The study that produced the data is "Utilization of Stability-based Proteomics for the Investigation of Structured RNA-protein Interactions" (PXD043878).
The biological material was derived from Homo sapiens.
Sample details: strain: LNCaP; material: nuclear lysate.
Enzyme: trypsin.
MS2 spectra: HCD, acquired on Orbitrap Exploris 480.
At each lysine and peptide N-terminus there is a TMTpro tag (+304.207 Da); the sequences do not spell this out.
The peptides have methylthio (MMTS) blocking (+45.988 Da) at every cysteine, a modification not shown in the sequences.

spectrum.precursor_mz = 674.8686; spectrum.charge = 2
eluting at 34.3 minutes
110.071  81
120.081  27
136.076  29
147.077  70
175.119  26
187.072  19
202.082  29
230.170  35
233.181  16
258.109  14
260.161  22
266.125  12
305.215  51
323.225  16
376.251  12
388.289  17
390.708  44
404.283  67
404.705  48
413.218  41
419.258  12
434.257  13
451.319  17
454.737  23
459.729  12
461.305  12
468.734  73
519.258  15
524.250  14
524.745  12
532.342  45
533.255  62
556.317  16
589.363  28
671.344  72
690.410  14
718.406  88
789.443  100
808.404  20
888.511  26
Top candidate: VQGEAVSNIQ
Chance of being right: 0.99
Error: -6.8 ppm; Matched intensity: 39%; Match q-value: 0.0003; Order taken from the database: S7-N8
Peak identities:
147.077: y1
258.109: int GEA
260.161: y2
305.215: cleaved tag
404.283: b1
532.342: b2
589.363: b3
690.410: a4
718.406: b4
789.443: b5
888.511: b6